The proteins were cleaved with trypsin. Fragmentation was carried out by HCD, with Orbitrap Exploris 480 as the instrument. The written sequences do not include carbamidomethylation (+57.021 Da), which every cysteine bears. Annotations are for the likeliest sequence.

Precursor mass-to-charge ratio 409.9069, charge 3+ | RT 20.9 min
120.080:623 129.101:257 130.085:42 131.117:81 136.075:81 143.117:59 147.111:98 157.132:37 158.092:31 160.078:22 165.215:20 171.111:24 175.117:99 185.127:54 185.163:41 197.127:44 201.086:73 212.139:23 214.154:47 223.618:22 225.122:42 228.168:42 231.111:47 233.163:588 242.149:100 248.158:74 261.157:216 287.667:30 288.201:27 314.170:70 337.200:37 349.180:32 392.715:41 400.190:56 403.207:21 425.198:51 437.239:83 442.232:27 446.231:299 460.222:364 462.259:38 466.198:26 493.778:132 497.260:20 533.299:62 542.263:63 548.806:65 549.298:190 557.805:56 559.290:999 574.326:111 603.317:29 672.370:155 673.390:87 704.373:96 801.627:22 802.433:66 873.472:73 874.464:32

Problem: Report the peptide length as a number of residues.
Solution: Length: 11 residues.

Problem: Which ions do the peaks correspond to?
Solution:
y1 +R	175.117
y3 +SS	349.180
y4 +P	446.231
y4^2	223.618
y5 +K	574.326
y5^2	287.667
y6 +V	673.390
y6^2	337.200
y7 +E	802.433
y8 +A	873.472
y8^2	437.239
y9^2 +L	493.778
y10^2 +Q	557.805
b2 +IQ	242.149
y1-17	158.092
y7-18^2	392.715
y10-18^2	548.806
y10-17^2	549.298
b2-17	225.122
a2	214.154
int LAE	314.170

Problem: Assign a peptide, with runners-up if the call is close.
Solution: IQLAEVKPSSR (99%)